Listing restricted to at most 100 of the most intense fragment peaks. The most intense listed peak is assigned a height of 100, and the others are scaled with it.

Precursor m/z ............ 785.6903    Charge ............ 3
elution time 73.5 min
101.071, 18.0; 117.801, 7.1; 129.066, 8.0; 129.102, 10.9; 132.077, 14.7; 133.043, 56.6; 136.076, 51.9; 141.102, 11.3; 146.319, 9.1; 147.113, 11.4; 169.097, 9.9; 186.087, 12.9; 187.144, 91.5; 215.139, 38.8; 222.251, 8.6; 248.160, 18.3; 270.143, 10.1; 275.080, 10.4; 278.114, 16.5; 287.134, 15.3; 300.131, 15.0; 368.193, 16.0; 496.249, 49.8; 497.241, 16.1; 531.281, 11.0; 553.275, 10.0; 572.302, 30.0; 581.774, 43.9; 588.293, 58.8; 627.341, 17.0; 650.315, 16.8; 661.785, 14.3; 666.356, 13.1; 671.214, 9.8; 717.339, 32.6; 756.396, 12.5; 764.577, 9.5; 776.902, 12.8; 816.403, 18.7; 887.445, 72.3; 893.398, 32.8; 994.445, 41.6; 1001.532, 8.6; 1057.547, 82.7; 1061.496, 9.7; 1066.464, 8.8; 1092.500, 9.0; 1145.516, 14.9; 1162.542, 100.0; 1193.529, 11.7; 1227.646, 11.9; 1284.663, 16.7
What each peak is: 147.113 -> y1 | 248.160 -> y2 | 650.315 -> y5 | 893.398 -> y7 | 994.445 -> y8 | 1162.542 -> y10 | 581.774 -> y10^2 | 661.785 -> y11^2 | 215.139 -> b2 | 627.341 -> b6 | 756.396 -> b7 | 1193.529 -> b10 | 129.102 -> y1-H2O | 1145.516 -> y10-NH3 | 496.249 -> b5-H2O | 497.241 -> b5-NH3 | 187.144 -> a2 | 141.102 -> internal PA-CO | 169.097 -> internal PA | 270.143 -> internal PAT | 275.080 -> internal NC[Carbamidomethyl] | 278.114 -> internal YN | 300.131 -> internal QGN | 101.071 -> Imm-Q | 133.043 -> Imm-C(cam) | 136.076 -> Imm-Y
Leading candidate: TIQGNIEYNC[Carbamidomethyl]PATNEC[Carbamidomethyl]EITK, probability 0.99
Modifications: carbamidomethylation on C10 and carbamidomethylation on C16 | Calculated monoisotopic mass: 2354.0519 Da | Explained intensity: 59% | Bonds covered: 10 of 19 | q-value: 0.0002 | From protein: Steroid hormone receptor ERR2 (Esrrb, Q61539) | Location: 130-149 | Organism: Mus musculus | Precursor neutral mass: 2354.049 Da
Looks chimeric with: GAGTGGLGLAVEGPSEAK/2 at m/z 785.90, with 129.066 -> b2 | 186.087 -> b3 | 287.134 -> b4 | 717.339 -> y7 | 887.445 -> y9 | 1057.547 -> y11

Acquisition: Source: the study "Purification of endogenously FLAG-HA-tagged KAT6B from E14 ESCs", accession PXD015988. Organism of origin: Mus musculus. Conditions of this sample: strain: E14 embryonic stem cells; material: nuclear extract; genotype: endogenous N-terminal FLAG-HA-tagged Kat6b; treatment: FLAG affinity purification, bait KAT6B; extract: anti-FLAG pull-down eluate, in-gel trypsin digest. Proteolysis: trypsin. Tandem mass spectra were obtained on Orbitrap Fusion Lumos by means of HCD fragmentation.